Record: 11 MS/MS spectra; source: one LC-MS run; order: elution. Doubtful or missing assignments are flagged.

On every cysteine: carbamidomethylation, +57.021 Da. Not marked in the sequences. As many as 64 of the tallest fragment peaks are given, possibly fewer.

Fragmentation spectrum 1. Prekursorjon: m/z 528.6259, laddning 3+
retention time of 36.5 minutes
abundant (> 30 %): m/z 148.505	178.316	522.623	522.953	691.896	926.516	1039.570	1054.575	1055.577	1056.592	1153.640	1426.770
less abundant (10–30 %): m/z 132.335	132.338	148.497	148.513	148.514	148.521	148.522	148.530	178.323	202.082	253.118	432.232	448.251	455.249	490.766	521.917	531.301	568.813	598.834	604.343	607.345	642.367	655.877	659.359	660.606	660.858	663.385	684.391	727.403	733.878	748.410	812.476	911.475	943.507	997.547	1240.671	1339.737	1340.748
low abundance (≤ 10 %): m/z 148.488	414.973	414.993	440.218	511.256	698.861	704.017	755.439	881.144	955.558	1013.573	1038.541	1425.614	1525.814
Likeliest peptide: unidentified

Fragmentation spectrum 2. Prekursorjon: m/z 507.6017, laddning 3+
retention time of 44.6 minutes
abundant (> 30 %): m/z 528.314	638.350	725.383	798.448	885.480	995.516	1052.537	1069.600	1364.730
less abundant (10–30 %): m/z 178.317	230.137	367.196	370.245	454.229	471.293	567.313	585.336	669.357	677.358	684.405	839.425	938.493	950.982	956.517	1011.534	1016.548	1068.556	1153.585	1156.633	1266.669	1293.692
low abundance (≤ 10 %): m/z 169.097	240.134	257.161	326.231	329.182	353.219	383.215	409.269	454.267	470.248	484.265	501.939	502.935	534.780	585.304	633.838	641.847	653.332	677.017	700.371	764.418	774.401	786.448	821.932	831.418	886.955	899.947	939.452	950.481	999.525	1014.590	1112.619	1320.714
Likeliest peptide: unidentified
A peptide near this m/z would explain some peaks: APALTGGVNSAISHAR (3+, m/z 507.94): 169.097 b2, 240.134 b3, 353.219 b4, 383.215 y3, 454.267 b5, 470.248 y4, 1011.534 y10, 1068.556 y11

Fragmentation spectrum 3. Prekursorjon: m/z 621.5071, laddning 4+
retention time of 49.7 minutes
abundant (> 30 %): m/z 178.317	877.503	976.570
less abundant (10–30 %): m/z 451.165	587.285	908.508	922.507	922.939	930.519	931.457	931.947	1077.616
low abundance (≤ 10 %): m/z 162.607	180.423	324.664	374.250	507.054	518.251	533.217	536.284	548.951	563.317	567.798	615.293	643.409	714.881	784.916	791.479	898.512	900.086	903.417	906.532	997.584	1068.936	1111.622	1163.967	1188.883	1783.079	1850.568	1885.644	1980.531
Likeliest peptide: not identified

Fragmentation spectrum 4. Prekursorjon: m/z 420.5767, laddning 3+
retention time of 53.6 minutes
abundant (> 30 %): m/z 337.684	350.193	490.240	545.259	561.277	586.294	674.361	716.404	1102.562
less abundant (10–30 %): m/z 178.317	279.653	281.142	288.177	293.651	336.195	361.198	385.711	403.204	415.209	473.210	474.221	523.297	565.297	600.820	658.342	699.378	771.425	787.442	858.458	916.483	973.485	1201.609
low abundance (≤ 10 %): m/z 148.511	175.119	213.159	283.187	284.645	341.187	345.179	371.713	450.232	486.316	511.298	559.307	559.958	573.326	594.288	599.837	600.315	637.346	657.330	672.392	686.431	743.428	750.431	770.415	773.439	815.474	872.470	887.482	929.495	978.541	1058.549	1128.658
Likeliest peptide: not identified

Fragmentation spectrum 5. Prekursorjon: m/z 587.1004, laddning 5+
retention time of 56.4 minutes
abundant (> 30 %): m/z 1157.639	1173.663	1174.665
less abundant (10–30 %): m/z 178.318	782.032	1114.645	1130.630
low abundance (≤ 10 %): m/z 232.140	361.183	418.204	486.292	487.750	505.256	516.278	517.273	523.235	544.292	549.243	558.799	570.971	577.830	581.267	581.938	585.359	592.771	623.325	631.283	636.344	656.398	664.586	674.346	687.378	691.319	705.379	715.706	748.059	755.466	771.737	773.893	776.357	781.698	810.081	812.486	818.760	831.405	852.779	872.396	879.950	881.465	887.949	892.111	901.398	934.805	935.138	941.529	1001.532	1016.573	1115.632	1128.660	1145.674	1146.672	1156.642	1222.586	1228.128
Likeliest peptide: unassigned

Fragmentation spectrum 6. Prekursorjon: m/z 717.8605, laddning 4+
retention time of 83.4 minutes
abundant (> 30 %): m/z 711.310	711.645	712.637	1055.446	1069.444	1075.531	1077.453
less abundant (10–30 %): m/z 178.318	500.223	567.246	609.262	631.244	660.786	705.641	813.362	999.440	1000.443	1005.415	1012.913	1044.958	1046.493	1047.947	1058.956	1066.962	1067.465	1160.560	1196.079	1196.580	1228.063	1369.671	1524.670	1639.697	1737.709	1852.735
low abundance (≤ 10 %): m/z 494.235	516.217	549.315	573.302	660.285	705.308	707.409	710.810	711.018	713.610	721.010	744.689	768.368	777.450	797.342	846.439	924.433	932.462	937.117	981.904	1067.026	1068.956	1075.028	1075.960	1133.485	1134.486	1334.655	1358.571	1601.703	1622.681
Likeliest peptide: not identified

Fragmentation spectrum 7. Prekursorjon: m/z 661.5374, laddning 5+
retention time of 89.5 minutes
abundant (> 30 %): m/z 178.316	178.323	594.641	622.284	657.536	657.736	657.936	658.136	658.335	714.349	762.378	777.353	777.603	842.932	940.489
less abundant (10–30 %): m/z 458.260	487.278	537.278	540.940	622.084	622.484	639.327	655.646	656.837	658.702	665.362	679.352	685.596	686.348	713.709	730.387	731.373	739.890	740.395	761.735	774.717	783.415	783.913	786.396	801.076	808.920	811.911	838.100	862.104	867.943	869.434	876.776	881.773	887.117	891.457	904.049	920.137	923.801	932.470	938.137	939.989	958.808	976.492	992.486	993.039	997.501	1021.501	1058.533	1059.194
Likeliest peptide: IHPGDAANKNLYDLPPEEAKEIPQVCGSLK
Certainty: long shot
Labelled peaks: 657.936 precursor-18^5, 658.136 precursor-17^5, 658.335 precursor-17^5 isotope, 940.489 z17^2 isotope, 594.641 y16^3, 842.932 y15^2, 939.989 z17^2, 665.362 y12^2, 679.352 c7, 537.278 c5, 891.457 y16^2, 838.100 z22^3, 997.501 z18^2, 786.396 z14^2

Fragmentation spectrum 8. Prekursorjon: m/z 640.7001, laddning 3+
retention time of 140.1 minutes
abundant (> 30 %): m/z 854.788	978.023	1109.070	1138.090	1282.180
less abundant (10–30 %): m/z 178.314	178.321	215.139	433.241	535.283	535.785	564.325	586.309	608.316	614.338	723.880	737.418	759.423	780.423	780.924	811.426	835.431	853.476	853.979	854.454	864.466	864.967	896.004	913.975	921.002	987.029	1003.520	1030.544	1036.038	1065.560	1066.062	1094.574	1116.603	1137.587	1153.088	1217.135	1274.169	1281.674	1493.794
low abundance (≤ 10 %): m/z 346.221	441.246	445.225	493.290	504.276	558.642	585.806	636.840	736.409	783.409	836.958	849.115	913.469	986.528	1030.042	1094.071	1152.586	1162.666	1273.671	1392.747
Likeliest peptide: unidentified

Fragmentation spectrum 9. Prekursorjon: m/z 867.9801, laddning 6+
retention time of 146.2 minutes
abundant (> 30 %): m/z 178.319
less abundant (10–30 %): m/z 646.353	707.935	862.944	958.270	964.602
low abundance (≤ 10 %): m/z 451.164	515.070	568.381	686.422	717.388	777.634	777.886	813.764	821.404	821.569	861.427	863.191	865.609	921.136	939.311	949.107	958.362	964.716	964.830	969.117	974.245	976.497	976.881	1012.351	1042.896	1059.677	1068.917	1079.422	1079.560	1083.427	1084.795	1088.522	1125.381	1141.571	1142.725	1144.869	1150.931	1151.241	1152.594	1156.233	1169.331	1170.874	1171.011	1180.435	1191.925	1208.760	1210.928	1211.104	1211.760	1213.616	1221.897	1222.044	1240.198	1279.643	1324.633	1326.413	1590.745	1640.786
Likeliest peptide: no confident match

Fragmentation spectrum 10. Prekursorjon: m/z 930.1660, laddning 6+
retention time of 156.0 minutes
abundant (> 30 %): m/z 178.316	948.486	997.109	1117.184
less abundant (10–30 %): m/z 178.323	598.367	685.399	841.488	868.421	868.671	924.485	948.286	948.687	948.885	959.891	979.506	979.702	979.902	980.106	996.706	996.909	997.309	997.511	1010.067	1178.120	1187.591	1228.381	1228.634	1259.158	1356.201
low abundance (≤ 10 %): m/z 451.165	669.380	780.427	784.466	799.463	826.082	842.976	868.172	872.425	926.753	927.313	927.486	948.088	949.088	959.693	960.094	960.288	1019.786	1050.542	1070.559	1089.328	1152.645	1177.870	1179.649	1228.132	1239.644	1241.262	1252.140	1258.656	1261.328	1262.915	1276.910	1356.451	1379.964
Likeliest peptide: no reliable match

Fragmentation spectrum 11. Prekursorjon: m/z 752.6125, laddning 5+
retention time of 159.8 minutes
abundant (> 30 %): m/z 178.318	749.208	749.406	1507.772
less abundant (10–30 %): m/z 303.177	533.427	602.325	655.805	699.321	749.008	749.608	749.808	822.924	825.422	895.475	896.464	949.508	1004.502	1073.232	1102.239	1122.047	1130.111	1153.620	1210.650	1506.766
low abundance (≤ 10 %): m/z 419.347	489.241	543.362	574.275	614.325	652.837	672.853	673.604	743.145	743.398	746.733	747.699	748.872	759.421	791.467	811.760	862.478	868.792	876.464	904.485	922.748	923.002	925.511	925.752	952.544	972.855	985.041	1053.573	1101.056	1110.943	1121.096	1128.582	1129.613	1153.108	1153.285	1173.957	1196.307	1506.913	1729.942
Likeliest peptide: unidentified

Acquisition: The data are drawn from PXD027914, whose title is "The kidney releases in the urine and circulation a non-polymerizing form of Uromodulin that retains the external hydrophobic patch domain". Immunoprecipitation with anti-THP+EHP antibody; urea denaturation, TCEP reduction, chloroacetamide alkylation, PNGase F deglycosylation, trypsin/LysC or chymotrypsin digestion, C18 cleanup; Orbitrap Fusion Lumos (CID or EThcD) or Exploris 480 with FAIMS. The sample: organism: Homo sapiens; method: Orbitrap Fusion Lumos, trypsin digest, EThcD. The proteins underwent trypsin digestion. These are EThcD spectra.